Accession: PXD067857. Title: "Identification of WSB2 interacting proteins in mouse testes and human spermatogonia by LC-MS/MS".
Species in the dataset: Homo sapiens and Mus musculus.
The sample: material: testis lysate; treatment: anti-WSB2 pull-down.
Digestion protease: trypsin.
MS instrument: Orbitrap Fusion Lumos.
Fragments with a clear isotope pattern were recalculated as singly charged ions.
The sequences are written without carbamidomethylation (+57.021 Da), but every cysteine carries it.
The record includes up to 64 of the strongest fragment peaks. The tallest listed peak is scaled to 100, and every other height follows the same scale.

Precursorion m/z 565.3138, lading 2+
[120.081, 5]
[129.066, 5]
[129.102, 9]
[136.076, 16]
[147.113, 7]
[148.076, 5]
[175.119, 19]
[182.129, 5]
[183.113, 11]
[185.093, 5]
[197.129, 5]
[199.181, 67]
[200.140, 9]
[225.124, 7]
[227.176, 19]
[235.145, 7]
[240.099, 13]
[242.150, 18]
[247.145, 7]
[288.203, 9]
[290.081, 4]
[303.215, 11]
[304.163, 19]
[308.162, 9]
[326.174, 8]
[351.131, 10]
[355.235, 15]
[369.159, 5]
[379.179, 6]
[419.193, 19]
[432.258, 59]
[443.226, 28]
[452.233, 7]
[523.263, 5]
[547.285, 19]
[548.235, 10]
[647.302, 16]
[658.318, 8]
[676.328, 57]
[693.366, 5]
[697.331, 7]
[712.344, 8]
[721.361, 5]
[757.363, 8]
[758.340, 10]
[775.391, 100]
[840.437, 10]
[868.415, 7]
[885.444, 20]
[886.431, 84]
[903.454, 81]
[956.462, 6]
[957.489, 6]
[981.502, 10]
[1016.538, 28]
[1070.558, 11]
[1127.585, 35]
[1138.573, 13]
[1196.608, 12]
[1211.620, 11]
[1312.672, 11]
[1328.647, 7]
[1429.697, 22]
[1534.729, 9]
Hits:
1. LLQVEDERK (prob. 0.99)
PTMs: none
Calculated monoisotopic mass: 1128.6139 Da
Precursor mass error: -0.7 ppm
Share of listed intensity explained: 59%
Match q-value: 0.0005
Neutral mass: 1128.613 Da
Order taken from the database: none
What each peak is:
147.113	y1 +K
303.215	y2 +R
432.258	y3 +E
547.285	y4 +D
676.328	y5 +E
775.391	y6 +V
903.454	y7 +Q
452.233	y7^2+
1016.538	y8 +L
227.176	b2 +LL
355.235	b3 +Q
129.102	y1-H2O
658.318	y5-H2O
885.444	y7-H2O
886.431	y7-NH3
443.226	y7-H2O^2+
199.181	a2
242.150	int(LQ)